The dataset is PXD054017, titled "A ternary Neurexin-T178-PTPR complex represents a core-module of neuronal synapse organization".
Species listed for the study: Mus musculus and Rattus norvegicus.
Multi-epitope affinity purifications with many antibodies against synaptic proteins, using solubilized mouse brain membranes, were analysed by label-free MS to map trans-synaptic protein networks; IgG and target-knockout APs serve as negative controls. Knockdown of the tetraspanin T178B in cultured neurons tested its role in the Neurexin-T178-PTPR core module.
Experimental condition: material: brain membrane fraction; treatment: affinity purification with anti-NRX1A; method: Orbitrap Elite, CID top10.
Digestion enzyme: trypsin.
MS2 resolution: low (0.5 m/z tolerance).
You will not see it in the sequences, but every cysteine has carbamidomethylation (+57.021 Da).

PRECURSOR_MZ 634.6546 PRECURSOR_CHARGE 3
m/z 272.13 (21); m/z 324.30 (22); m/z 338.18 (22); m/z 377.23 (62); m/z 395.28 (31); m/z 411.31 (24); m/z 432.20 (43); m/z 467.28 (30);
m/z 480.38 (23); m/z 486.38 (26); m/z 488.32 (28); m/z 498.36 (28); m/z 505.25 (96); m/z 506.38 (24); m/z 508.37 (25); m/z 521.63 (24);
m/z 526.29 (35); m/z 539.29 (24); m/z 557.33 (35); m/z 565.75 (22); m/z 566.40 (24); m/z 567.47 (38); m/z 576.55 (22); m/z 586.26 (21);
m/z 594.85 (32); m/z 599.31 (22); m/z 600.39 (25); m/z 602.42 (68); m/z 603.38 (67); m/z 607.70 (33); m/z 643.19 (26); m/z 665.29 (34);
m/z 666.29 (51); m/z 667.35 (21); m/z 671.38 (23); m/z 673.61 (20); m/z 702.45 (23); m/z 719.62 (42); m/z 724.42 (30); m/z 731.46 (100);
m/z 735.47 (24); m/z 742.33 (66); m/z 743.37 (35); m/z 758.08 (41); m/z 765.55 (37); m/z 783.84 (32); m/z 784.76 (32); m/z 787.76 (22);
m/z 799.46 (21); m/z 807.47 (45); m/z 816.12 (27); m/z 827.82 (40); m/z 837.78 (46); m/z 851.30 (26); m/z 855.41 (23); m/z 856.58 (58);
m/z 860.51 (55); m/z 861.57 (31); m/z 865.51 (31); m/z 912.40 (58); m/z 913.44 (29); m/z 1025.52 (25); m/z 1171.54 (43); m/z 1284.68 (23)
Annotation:
377.23 y3 +TEK
505.25 y4 +Q
731.46 y6 +IL
860.51 y7 +E
673.61 y11^2+
787.76 y13^2+ +DL
816.12 y14^2+ +G
865.51 y15^2+ +V
272.13 b3 +TAV
557.33 b6 +GDL
671.38 b7 +N
799.46 b8 +Q
521.63 b10^2+ +NE
1171.54 b11 +E
586.26 b11^2+
1284.68 b12 +I
488.32 y4-NH3
600.39 y5-H2O
486.38 y8-H2O^2+
539.29 b6-H2O
1025.52 b10-NH3
506.38 y4 13C
861.57 y7 13C
Call: TAVGDLNQNEEILQTEK (99%)
Modified residues: none
Elemental formula: C79H132N22O32
Precursor mass error: +2.2 ppm
Intensity explained: 36%
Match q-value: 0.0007
Observed mass: 1900.942 Da
Order not fixed by the main ion series: T1-A2, D5-L6, N9-E10, T15-K17